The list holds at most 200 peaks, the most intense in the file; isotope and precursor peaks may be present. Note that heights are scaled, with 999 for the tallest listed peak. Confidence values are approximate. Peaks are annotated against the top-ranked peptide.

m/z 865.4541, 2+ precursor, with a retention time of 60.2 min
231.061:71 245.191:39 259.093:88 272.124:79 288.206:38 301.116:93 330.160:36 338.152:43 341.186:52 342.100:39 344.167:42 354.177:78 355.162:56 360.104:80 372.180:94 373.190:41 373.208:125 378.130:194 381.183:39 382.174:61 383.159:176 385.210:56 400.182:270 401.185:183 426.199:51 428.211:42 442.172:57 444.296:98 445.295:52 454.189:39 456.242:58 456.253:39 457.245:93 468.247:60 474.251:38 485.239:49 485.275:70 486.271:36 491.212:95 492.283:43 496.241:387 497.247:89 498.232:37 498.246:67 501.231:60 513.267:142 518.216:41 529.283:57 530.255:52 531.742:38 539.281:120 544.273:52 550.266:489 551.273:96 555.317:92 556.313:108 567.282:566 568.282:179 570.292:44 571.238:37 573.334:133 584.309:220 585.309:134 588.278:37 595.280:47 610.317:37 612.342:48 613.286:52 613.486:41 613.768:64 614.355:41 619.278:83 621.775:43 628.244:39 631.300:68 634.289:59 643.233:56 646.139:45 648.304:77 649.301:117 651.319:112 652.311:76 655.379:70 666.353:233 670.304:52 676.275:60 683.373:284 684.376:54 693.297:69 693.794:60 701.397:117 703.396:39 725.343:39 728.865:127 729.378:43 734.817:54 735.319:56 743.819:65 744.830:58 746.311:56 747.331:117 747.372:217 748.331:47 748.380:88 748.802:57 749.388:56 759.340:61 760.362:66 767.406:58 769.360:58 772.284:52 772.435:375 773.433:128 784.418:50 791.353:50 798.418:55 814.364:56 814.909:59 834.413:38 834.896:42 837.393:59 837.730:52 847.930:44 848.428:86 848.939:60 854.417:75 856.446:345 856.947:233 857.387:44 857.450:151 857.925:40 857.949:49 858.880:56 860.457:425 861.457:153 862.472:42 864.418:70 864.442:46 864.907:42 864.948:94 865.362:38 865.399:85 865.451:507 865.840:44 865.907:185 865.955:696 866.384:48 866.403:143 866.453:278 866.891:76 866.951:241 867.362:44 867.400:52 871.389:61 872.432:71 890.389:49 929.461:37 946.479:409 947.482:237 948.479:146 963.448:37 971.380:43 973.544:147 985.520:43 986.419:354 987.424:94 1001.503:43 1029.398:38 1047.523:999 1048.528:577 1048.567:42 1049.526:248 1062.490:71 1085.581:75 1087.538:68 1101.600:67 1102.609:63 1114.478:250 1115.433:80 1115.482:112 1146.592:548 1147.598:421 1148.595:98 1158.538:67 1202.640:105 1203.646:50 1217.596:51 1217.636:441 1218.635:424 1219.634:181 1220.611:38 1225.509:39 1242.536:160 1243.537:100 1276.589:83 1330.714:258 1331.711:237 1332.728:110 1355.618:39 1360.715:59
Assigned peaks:
272.124,int(DGV)
288.206,y2
301.116,b3
382.174,b4-H2O
383.159,b4-NH3
385.210,int(DGVL)
400.182,b4
444.296,y4
445.295,y4 13C
485.275,a5
496.241,b5-NH3
497.247,b5-NH3 13C
513.267,b5
555.317,y5-H2O
556.313,y5-NH3
567.282,b6-NH3
568.282,b6-NH3 13C
573.334,y5
584.309,b6
585.309,b6 13C
655.379,a7
666.353,b7-NH3
683.373,b7
684.376,b7 13C
701.397,y6
767.406,b8-NH3
772.435,y7
773.433,y7 13C
784.418,b8
856.446,p-H2O^2
856.947,p-H2O^2 13C
857.450,p-H2O^2 13C2
857.949,p-H2O^2 13C3
865.451,p^2
865.955,p^2 13C
866.453,p^2 13C2
866.951,p^2 13C3
929.461,y8-NH3
946.479,y8
947.482,y8 13C
948.479,y8 13C2
1047.523,y9
1048.528,y9 13C
1049.526,y9 13C2
1146.592,y10
1147.598,y10 13C
1148.595,y10 13C2
1217.636,y11
1218.635,y11 13C
1219.634,y11 13C2
1330.714,y12
1331.711,y12 13C
Ranking: {"QDGVLAVTC(pam)AQEGVIR": "99%"}
Modifications: propionamide on C9 | Elemental formula: C72H124N22O25S | Monoisotopic mass: 1728.8829 Da | Precursor error: +6.2 ppm | Explained intensity: 52% | Protein: Acyl-coenzyme A thioesterase 8 (ACOT8, O14734) | Organism: Homo sapiens | Measured neutral mass: 1728.894 Da

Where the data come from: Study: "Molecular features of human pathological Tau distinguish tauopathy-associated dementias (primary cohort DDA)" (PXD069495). Origin (species): Homo sapiens. The sample: material: cerebral cortex; clinical group: Alzheimer disease; extract: sarkosyl-insoluble fraction. Protein cleavage by trypsin. Run on timsTOF Pro.